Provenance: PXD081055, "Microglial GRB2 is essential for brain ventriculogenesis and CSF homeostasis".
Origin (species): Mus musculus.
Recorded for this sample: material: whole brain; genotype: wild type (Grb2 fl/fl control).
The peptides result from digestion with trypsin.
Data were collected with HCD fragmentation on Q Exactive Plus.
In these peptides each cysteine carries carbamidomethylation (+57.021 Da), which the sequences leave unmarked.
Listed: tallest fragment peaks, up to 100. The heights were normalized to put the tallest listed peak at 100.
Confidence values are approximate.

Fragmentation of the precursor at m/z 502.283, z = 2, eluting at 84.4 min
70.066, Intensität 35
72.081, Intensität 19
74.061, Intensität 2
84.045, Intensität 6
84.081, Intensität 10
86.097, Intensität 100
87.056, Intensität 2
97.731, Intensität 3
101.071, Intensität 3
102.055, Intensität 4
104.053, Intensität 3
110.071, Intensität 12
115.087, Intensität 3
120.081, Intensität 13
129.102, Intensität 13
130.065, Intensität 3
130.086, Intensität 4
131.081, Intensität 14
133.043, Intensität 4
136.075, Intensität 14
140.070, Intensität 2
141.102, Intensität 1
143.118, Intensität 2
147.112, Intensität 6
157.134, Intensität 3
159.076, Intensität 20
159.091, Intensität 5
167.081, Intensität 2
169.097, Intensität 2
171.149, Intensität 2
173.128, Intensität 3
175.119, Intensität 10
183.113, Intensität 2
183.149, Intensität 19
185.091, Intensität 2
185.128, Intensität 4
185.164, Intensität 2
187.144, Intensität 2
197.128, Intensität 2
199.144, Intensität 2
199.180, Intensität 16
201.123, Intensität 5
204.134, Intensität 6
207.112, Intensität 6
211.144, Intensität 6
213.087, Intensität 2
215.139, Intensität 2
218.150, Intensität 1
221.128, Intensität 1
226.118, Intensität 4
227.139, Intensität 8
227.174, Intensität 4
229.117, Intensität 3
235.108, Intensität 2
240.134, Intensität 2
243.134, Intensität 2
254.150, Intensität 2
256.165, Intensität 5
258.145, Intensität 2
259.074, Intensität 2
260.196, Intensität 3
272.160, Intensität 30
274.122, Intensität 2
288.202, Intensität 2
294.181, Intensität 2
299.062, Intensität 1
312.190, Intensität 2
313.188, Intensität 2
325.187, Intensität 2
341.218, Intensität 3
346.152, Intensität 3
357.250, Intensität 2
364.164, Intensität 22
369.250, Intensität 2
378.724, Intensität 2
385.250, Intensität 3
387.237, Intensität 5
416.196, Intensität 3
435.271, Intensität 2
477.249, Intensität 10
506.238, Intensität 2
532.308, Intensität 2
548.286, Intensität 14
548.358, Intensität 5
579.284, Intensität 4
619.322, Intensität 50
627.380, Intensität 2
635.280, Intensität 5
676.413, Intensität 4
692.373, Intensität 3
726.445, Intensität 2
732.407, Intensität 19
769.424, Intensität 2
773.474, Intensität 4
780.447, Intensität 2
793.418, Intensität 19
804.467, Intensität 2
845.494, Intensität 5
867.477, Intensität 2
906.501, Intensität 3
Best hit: SALIAALCGK [very strong, 99%]
PTMs: only the fixed ones; Protein match: Immunity-related GTPase family Q protein (Irgq, Q8VIM9); Protein positions: 21-30; Residues whose order the peaks leave open: S1-A2
Explained peaks: 147.11 -> y1, 204.13 -> y2, 364.16 -> y3, 477.25 -> y4, 548.29 -> y5, 619.32 -> y6, 732.41 -> y7, 845.49 -> y8, 159.08 -> b2, 272.16 -> b3, 129.10 -> y1-H2O, 130.09 -> y1-NH3, 346.15 -> y3-H2O, 254.15 -> b3-H2O, 131.08 -> a2, 157.13 -> int AL-CO, 185.13 -> int AL, 199.18 -> int LI-CO, 227.17 -> int LI, 256.17 -> int IAA, 274.12 -> int LC, 369.25 -> int ALIA, 416.20 -> int AALC, 84.08 -> imm. K-NH3, 86.10 -> imm. L/I, 133.04 -> imm. C(cam)